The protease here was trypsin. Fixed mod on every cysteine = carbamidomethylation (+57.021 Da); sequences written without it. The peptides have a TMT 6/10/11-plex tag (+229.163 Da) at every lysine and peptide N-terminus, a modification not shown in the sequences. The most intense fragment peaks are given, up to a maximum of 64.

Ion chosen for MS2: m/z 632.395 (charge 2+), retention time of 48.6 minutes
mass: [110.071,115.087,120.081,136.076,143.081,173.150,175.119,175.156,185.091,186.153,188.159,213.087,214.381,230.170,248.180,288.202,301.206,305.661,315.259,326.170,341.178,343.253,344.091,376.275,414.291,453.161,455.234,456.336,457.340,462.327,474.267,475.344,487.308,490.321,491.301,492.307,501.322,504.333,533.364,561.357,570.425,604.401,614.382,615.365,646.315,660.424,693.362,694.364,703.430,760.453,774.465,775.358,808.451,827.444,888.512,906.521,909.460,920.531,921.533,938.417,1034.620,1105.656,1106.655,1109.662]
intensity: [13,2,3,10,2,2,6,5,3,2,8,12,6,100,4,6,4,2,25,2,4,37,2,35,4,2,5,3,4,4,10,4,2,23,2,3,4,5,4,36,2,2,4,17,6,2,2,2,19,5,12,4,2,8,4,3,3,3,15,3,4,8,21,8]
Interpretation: LFAAAGQK
Confidence: 0.99
Formula: C53[13C]8H100N12[15N]2O14
Theoretical neutral mass: 1262.7753 Da
Intensity explained: 62%
Bond coverage: 6 of 7
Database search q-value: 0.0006
Order not fixed by the main ion series: none
Peak annotations: tag ion = 230.170 | b1 = 343.253 | b3 = 561.357 | y1 = 376.275 | a1 = 315.259 | b2 = 490.321 | b5 = 703.430 | y4-NH3 = 615.365 | y7 = 921.533 | y6 = 774.465 | y2 = 504.333 | b6 = 760.453 | b7 = 888.512 | a2 = 462.327 | a3 = 533.364 | b4-H2O = 614.382 | immonium F = 120.081 | AA-CO internal = 115.087 | y2-NH3 = 487.308 | AA internal = 143.081